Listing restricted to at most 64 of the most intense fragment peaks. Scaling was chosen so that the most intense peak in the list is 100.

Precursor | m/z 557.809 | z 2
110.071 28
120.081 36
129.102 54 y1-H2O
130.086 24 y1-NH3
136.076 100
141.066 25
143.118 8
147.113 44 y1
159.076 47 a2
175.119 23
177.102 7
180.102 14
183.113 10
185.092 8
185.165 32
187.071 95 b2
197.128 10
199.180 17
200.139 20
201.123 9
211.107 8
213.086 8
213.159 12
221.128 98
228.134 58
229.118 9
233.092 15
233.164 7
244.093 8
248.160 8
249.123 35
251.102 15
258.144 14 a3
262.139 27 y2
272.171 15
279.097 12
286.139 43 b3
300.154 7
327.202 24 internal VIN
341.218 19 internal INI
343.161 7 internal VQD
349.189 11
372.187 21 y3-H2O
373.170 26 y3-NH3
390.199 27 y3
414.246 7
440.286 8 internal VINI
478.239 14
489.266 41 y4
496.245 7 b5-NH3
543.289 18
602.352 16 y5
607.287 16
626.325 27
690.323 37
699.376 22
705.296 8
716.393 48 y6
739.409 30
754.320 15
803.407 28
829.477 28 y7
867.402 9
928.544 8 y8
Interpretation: GEVINIVQDK (0.99)
Modified residues: none
Theoretical neutral mass: 1113.6030 Da
Order not shown by the fragments: G1-E2

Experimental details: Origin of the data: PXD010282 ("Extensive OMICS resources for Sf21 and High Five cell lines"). The study's record names Spodoptera frugiperda and Trichoplusia ni. Sample conditions: strain: Sf21; material: cells; extract: tryptic peptides, high pH reversed-phase prefractionated; method: MaxQuant Andromeda peak list, HCD FTMS. The enzyme used for digestion was trypsin. Fragment m/z values are singly charged equivalents where a charge could be assigned, and as recorded otherwise.